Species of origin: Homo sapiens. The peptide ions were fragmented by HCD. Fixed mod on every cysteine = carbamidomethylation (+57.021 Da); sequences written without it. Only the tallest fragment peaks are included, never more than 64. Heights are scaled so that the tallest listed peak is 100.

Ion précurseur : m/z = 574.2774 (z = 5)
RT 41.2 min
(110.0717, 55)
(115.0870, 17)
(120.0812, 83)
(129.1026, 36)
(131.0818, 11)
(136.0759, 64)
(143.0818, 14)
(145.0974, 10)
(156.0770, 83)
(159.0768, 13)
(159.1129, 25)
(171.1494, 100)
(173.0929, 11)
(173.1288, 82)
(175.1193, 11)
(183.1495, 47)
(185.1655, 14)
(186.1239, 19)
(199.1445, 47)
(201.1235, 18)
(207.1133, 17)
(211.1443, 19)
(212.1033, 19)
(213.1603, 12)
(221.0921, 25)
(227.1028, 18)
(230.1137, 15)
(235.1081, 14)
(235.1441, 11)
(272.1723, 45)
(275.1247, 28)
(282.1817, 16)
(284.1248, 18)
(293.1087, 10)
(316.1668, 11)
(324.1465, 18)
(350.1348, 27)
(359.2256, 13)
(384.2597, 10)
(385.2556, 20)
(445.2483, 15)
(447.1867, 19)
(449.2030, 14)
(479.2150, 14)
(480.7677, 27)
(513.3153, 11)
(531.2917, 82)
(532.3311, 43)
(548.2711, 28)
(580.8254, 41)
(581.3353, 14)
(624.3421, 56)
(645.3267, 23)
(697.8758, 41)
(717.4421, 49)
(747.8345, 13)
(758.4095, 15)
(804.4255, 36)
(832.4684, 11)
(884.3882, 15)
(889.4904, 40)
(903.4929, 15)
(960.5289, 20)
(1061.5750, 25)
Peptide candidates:
1) VVYGEPIAASLGTDGTHYWNKEWHH (strong)
Precursor mass error: +1.5 ppm | Matched intensity: 34% | Observed mass: 2866.351 Da
Matched peaks:
110.0717,imm. H
136.0759,imm. Y
156.0770,y1
171.1494,a2
199.1445,b2
212.1033,int. AAS-H2O
230.1137,int. AAS
275.1247,y2-H2O
282.1817,int. PIA
284.1248,int. GEP
350.1348,int. YGE
447.1867,int. YGEP
449.2030,int. VYGE
479.2150,y3
548.2711,b5
645.3267,b6
747.8345,y11++
758.4095,b7
884.3882,y14++
Likely co-fragmented peptide: GKVVYEAGVFSVTAGDGKFIPR [z=4] - y1 175.1193, b2 186.1239, y2 272.1723, b4 384.2597, y3 385.2556, y6 717.4421, b8 804.4255, y7 832.4684, y8 889.4904, b9 903.4929, y9 960.5289, y10 1061.5750